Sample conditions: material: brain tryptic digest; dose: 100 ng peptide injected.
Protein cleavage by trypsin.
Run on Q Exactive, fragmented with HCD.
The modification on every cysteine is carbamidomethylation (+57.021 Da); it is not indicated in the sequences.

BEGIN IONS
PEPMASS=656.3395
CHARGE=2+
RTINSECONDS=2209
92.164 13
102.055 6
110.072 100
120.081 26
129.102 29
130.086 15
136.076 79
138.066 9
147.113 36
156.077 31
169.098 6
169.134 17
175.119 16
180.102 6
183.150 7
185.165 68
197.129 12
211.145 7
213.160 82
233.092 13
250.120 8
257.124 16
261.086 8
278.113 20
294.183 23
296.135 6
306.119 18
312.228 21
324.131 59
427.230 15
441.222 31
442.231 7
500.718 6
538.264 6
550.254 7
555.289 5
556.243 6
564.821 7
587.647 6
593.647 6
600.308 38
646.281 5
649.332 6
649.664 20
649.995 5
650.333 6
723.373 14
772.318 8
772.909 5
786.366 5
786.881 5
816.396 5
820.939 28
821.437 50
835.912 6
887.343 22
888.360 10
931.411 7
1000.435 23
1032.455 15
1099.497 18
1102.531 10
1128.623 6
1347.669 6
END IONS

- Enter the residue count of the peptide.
  Peptide length = 11 residues.

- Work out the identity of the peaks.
  110.072 (imm H), 213.160 (b(2)), 185.165 (a(2)), 441.222 (y(3)), 1000.435 (y(8)), 887.343 (y(7)), 312.228 (b(3)), 1099.497 (y(9)), 175.119 (y(1)), 772.318 (y(6)), 550.254 (y(9)(2+)), 556.243 (y(4)), 500.718 (y(8)(2+)), 102.055 (imm E)

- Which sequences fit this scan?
  VLVLDDTN[Deamidated]HER [firm]

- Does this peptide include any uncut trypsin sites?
  It has none.

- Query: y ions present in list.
  y1, y3, y4, y6, y7, y8 and y9.